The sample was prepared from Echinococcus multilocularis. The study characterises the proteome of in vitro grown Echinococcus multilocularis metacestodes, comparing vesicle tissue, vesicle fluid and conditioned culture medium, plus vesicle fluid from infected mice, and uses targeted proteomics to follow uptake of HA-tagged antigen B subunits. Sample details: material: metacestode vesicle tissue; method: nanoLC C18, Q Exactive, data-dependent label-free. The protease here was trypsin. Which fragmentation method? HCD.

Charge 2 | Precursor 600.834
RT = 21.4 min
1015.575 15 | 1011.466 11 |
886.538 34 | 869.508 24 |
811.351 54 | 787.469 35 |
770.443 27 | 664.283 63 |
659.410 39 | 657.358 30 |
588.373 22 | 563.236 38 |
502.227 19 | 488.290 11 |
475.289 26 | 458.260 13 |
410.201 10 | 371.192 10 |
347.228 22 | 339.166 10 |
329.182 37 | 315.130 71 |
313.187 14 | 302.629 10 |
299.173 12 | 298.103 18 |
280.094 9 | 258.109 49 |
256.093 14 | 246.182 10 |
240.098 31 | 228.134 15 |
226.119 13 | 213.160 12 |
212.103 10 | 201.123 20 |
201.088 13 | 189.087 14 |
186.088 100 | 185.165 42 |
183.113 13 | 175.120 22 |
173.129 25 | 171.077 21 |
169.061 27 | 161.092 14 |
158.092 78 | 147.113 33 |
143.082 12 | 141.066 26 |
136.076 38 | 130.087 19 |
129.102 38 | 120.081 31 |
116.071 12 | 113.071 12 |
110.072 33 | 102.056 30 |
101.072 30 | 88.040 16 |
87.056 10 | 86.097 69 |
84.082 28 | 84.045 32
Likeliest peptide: NAEVQAIQTVK
Confidence: very strong, 99%
Close rivals: -
PTMs: none | Calculated monoisotopic mass: 1199.6510 Da | Backbone bonds with an ion: 9 of 10 | Precursor neutral mass: 1199.653 Da | Residues the ladder does not order: N1-A2
Fragment assignments: 186.088 b2 | 158.092 a2 | 315.130 b3 | 86.097 imm. L/I | 659.410 y6 | 129.102 y1-H2O | 329.182 internal QTV | 787.469 y7 | 886.538 y8 | 147.113 y1 | 84.045 imm. E-H2O | 102.056 imm. E | 101.072 imm. Q | 84.082 imm. K-NH3 | 169.061 b2-NH3 | 770.443 y7-NH3 | 475.289 y4 | 173.129 internal TV-CO | 869.508 y8-NH3 | 588.373 y5 | 347.228 y3 | 201.123 internal TV | 130.087 y1-NH3 | 298.103 b3-NH3 | 1015.575 y9 | 228.134 internal VQ | 313.187 internal QAI | 201.088 internal AE | 458.260 y4-NH3 | 183.113 internal TV-H2O | 299.173 internal VQA | 87.056 a1 | 246.182 y2
Probably co-isolated: STSLFTGGNC(cam)R, charge 2, m/z 600.28; its peaks: 175.120 y1 | 189.087 b2 | 563.236 y5 | 664.283 y6 | 811.351 y7 | 1011.466 y9